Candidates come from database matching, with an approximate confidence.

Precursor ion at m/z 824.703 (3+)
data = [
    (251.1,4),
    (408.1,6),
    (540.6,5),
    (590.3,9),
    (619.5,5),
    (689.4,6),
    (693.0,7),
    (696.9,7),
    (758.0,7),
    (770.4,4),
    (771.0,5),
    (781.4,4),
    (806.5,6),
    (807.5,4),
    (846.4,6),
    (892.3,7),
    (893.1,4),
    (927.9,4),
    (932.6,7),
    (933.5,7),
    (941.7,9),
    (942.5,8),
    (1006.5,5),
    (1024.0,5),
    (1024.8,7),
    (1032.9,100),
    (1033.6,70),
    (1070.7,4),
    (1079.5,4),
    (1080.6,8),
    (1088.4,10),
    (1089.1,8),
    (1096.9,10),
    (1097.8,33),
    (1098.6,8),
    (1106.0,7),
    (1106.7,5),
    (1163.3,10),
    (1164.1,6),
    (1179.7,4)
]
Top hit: DYEPLYHPDYVFDQ[+0.9840]VEQADK
Estimated probability: 95%
Chemical formula: C113H154N24O39
Calculated monoisotopic mass: 2471.0805 Da
Intensity explained: 58%
Bonds covered: 13 of 19
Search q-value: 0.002
Observed mass: 2471.087 Da
Order taken from the database: D1-Y2, P4-L5, H7-Y10, D13-Q14
Labelled peaks: 251.1 -> a2, 408.1 -> b3, 689.4 -> y6, 696.9 -> b11++, 770.4 -> b12++, 781.4 -> b6, 846.4 -> y14++, 927.9 -> y15++, 933.5 -> y8, 941.7 -> b15++, 1006.5 -> b16++, 1024.0 -> y17-H2O++, 1032.9 -> y17++, 1070.7 -> b17++, 1080.6 -> y9, 1088.4 -> y18-H2O++, 1096.9 -> b18-H2O++, 1097.8 -> y18++, 1106.0 -> b18++, 1163.3 -> b19++, 1179.7 -> y10

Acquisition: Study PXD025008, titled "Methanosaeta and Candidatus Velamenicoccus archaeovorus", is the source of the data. Digest: trypsin. Acquired on LTQ Orbitrap Velos with CID. Low-resolution MS/MS; allow 0.5 m/z on fragment masses.